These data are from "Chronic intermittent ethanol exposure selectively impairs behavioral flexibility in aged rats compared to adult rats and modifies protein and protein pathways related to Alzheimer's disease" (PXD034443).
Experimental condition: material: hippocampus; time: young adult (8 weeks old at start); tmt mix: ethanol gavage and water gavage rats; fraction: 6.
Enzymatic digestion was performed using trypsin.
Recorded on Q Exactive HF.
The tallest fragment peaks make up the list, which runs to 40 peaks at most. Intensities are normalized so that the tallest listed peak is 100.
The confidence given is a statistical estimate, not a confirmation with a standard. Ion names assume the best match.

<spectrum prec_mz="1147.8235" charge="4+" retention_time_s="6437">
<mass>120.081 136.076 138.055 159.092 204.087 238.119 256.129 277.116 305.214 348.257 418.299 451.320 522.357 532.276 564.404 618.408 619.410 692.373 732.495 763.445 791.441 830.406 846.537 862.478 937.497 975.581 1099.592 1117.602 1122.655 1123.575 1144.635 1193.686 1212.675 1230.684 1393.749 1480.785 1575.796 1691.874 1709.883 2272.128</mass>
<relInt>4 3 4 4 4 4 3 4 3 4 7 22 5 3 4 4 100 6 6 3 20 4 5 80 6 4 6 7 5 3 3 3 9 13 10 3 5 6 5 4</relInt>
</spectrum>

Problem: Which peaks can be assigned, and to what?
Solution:
y(1) +K[+304.2071]	451.32
y(2) +A	522.36
y(3) +P	619.41
y(4) +I	732.50
y(5) +N	846.54
y(6) +E	975.58
y(7) +F	1122.66
y(8) +A	1193.69
b(1) +[+304.2071]-I	418.30
b(3) +NC[+57.0215]	692.37
b(4) +V	791.44
b(5) +A	862.48
b(8) +PGT	1117.60
b(9) +I	1230.68
b(10) +Y	1393.75
b(11) +S	1480.79
b(13) +QT	1709.88
b(18)	2272.13
b(8)-H2O	1099.59
b(9)-H2O	1212.68
b(13)-H2O	1691.87
a(4)	763.45
PGT-H2O internal	238.12
PGT internal	256.13
FE internal	277.12
PGTIY internal	532.28
F immonium	120.08
Y immonium	136.08
tag ion	305.21

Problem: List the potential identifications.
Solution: [+304.2071]-INC[+57.0215]VAPGTIYSQTAVDNYGELGQTMFEMAFENIPAK[+304.2071]
Assignment confidence: confident

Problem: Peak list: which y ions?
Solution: y1, y2, y3, y4, y5, y6, y7 and y8.

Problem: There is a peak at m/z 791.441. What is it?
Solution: The peak at m/z 791.441 is the ion b(4), which here means the first 4 residues (INCV), charge 1+.